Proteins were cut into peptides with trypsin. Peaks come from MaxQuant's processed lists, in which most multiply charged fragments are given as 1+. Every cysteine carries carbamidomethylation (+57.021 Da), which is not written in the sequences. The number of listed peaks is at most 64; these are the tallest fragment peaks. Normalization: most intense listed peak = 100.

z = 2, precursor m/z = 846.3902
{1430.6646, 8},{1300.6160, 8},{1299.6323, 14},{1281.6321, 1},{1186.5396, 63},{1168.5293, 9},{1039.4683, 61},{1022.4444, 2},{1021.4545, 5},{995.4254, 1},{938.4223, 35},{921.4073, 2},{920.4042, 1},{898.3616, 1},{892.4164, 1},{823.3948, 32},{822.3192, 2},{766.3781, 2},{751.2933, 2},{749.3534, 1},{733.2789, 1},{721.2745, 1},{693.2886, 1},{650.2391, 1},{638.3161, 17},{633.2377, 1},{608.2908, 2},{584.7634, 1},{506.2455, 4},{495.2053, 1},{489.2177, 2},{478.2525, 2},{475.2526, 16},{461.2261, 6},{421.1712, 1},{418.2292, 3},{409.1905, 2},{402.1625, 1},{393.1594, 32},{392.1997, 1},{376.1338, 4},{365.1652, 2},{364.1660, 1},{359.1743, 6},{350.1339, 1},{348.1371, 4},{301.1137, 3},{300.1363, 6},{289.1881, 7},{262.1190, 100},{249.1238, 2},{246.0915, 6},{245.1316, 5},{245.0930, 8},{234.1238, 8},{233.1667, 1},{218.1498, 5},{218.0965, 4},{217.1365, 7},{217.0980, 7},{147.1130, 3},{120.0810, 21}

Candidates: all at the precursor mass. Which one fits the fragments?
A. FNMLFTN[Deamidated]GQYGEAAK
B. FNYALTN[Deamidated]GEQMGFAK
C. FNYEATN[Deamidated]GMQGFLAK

The peptide is FNMLFTN[Deamidated]GQYGEAAK (A).

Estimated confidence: 99%
Interpreted peaks:
* 262.1190 = b2+
* 1186.5396 = y11+
* 1039.4683 = y10+
* 938.4223 = y9+
* 823.3948 = y8+
* 393.1594 = b3+
* 120.0810 = imm(F)
* 638.3161 = y6+
* 475.2526 = y5+
* 1299.6323 = y12+
* 1168.5293 = y11-H2O+
* 1430.6646 = y13+
* 245.0930 = b2-NH3+
* 234.1238 = a2+
* 289.1881 = y3+
* 217.1365 = internal ML-CO
* 359.1743 = internal NML
* 246.0915 = internal NM
* 245.1316 = internal ML
* 218.1498 = y2+
* 1021.4545 = y10-H2O+
* 376.1338 = b3-NH3+
* 218.0965 = internal NM-CO
* 506.2455 = b4+
* 418.2292 = y4+
* 301.1137 = internal N[Deamidated]GQ
* 147.1130 = y1+
* 249.1238 = internal FT
* 478.2525 = a4+
* 365.1652 = a3+
* 489.2177 = b4-NH3+
* 1022.4444 = y10-NH3+
* 766.3781 = y7+
* 920.4042 = y9-H2O+
* 350.1339 = internal YGE
* 421.1712 = internal FTN[Deamidated]G
* 392.1997 = internal MLF
* 584.7634 = y11-H2O++
* 402.1625 = internal TN[Deamidated]GQ
* 749.3534 = y7-NH3+